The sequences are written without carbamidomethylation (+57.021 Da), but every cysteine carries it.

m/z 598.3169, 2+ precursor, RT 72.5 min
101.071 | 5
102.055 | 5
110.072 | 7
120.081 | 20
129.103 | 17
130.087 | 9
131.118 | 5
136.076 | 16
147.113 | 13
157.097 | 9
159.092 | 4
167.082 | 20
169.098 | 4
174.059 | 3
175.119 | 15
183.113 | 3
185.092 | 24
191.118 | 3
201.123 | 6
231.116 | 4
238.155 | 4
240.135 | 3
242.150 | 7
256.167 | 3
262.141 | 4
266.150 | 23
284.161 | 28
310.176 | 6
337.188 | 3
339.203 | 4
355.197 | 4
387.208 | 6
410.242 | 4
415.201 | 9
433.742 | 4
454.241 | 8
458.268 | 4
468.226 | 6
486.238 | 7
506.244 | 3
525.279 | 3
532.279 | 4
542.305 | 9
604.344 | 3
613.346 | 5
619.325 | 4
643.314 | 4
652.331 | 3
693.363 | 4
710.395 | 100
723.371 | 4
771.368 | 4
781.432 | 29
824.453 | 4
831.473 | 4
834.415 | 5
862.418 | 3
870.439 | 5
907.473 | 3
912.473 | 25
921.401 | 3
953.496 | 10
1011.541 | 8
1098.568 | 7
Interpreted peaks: 101.071 [imm. Q] | 157.097 [a2+] | 167.082 [b2-H2O+] | 169.098 [int AP] | 175.119 [y1+] | 185.092 [b2+] | 231.116 [int VM] | 240.135 [int APA] | 256.167 [a3+] | 266.150 [b3-H2O+] | 284.161 [b3+] | 337.188 [int APAP] | 387.208 [a4+] | 415.201 [b4+] | 468.226 [b5-H2O+] | 486.238 [b5+] | 525.279 [y5-NH3+] | 542.305 [y5+] | 613.346 [y6+] | 693.363 [y7-NH3+] | 710.395 [y7+] | 781.432 [y8+] | 912.473 [y9+] | 1011.541 [y10+] | 1098.568 [y11+]
First choice: PSVMAPAPAAQR
Assignment confidence: almost certain, 99%
PTMs: none
Formula: C51H86N16O15S
Calculated monoisotopic mass: 1194.6179 Da
Mass error: +1.1 ppm
Explained intensity: 61%
Bonds covered: 8 of 11
Organism: Homo sapiens
Measured neutral mass: 1194.619 Da

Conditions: Sample: Homo sapiens. Recorded for this sample: material: cell line; strain: SKOV3IP1. Proteolytic enzyme: trypsin. The experiment used HCD for fragmentation.